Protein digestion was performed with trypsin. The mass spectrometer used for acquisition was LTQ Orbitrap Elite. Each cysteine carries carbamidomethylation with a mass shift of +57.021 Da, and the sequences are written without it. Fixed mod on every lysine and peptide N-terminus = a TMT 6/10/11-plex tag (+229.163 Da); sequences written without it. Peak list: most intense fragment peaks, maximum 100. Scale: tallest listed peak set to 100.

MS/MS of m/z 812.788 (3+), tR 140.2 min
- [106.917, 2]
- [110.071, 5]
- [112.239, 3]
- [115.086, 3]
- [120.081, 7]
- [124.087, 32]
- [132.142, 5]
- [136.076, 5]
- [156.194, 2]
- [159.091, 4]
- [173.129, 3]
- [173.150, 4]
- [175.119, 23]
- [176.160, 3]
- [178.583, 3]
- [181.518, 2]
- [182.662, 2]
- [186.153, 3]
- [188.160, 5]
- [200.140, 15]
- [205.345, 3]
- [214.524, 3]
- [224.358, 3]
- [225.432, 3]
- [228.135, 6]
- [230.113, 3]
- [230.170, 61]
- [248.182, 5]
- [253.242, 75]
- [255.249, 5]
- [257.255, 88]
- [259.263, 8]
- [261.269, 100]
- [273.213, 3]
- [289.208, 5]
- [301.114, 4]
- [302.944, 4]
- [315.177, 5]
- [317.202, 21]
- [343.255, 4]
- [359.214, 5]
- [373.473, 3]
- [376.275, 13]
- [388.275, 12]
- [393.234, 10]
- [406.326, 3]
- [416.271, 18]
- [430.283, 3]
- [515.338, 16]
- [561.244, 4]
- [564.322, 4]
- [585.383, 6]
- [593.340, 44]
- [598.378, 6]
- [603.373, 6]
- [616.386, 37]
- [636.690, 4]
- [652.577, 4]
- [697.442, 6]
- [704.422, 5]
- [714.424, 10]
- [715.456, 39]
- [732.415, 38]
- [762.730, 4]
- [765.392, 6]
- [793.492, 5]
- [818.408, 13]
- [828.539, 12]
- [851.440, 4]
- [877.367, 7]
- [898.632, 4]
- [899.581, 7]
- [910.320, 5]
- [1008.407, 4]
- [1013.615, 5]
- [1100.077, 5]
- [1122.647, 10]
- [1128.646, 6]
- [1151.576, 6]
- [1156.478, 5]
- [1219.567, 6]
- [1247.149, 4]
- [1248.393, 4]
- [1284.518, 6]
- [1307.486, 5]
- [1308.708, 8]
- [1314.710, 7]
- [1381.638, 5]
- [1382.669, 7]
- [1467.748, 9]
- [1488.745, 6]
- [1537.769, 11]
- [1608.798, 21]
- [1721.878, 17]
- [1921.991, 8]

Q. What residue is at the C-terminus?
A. Arginine, written R.

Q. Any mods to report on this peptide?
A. No modification to report.

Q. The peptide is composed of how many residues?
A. A total of 19 residues.

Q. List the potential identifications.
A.
  SVVTVLANDADKGDYGVVR [99%]

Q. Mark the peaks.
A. imm Y (136.076), y1 (175.119), intact tag (230.170), a1 (289.208), internal AND (301.114), b1 (317.202), a2 (388.275), b2 (416.271), b3 (515.338), y5 (593.340), b4-H2O (598.378), b4 (616.386), b5-H2O (697.442), b5 (715.456), y7 (765.392), b6 (828.539), b7 (899.581), b8 (1013.615), y8 (1122.647), b9 (1128.646), y10 (1308.708), b11 (1314.710), y12 (1537.769)